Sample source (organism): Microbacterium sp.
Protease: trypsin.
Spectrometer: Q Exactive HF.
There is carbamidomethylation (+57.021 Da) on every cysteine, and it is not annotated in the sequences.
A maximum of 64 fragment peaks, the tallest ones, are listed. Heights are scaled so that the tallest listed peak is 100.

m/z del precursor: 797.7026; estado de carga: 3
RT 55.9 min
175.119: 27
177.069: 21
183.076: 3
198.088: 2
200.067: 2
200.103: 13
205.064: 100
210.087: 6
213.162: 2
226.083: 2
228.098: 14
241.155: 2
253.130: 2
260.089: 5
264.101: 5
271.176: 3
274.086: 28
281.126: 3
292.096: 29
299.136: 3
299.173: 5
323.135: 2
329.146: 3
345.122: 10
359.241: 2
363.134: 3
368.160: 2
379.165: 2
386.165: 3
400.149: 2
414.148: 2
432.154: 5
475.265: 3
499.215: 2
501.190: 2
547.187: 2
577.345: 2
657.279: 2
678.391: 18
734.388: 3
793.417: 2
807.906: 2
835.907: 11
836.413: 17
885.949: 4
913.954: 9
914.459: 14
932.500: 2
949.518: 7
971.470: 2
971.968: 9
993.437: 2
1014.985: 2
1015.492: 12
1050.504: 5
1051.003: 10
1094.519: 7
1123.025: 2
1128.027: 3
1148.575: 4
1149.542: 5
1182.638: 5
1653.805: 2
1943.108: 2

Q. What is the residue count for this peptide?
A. Peptide length = 23 residues.

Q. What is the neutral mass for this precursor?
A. From (m/z − 1.00728) × 3 we get 2390.086 Da.

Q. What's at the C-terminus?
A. Arginine, i.e. R.

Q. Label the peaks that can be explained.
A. 175.119 (y1) | 359.241 (y3) | 577.345 (y5) | 678.391 (y6) | 793.417 (y7) | 949.518 (y8) | 475.265 (y8(2+)) | 835.907 (y15(2+)) | 913.954 (y17(2+)) | 971.470 (y18(2+)) | 1014.985 (y19(2+)) | 1050.504 (y20(2+)) | 205.064 (b2) | 292.096 (b3) | 363.134 (b4) | 271.176 (y2-NH3) | 932.500 (y8-NH3) | 1148.575 (y10-NH3) | 228.098 (b3-CH4SO) | 274.086 (b3-H2O) | 299.136 (b4-CH4SO) | 345.122 (b4-H2O) | 386.165 (b5-CH4SO) | 432.154 (b5-H2O) | 547.187 (b6-H2O) | 177.069 (a2) | 264.101 (a3) | 260.089 (SDG internal) | 329.146 (DGVG internal) | 836.413 (y15(2+) iso1) | 914.459 (y17(2+) iso1) | 1051.003 (y20(2+) iso1)

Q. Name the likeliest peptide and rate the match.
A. M[+15.9949]GSASDGVGGYEVTDRDTAFAIR 99%

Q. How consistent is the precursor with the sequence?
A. From the calculated m/z, 797.7009, an error of +2.1 ppm follows.

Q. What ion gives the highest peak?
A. It is b2 at m/z 205.064: the first 2 residues (MG), charge 1+.

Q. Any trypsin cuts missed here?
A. The enzyme failed to cut after R16, giving a count of 1.